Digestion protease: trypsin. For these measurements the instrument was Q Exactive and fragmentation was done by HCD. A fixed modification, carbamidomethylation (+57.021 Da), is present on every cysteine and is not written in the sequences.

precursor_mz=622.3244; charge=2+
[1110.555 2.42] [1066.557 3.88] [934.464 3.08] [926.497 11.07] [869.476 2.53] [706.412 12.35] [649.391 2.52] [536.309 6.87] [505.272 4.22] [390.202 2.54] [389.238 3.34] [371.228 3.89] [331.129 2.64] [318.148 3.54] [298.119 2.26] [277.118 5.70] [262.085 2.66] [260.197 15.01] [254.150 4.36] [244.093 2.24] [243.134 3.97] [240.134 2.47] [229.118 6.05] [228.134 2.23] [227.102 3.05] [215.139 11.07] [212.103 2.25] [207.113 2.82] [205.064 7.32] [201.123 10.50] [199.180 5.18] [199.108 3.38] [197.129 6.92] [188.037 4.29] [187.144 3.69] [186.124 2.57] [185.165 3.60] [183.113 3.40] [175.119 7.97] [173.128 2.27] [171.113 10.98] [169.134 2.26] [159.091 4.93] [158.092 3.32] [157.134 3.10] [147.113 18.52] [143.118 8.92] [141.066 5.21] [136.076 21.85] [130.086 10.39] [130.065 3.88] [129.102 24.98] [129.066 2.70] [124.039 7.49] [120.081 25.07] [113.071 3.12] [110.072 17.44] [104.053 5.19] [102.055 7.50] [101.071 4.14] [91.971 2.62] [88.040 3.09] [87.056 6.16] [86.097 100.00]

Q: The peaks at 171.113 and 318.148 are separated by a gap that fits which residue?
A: Subtraction gives 147.035, which matches the residue mass of methionine (M) with oxidation (147.035).

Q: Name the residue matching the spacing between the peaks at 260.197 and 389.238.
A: The residue matching the gap of 129.041 is glutamate (E), residue mass 129.043.

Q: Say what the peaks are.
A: 86.097 Imm-L/I | 102.055 Imm-E | 104.053 Imm-M | 120.081 Imm-F | 129.102 y1-H2O | 130.086 y1-NH3 | 136.076 Imm-Y | 143.118 a2 | 147.113 y1 | 171.113 b2 | 205.064 int(GM[Oxidation]) | 215.139 int(EL-CO) | 243.134 int(EL) | 254.150 b3-CH4SO | 260.197 y2 | 262.085 int(GM[Oxidation]G) | 277.118 int(FE) | 318.148 b3 | 371.228 y3-H2O | 389.238 y3 | 390.202 int(LFE) | 536.309 y4 | 649.391 y5 | 706.412 y6 | 869.476 y7 | 926.497 y8 | 1066.557 y10-CH4SO

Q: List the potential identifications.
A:
- LGM[Oxidation]GYGLFELK	99%

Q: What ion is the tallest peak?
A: m/z 86.097 is due to Imm-L/I, that is, the immonium ion of leucine or isoleucine.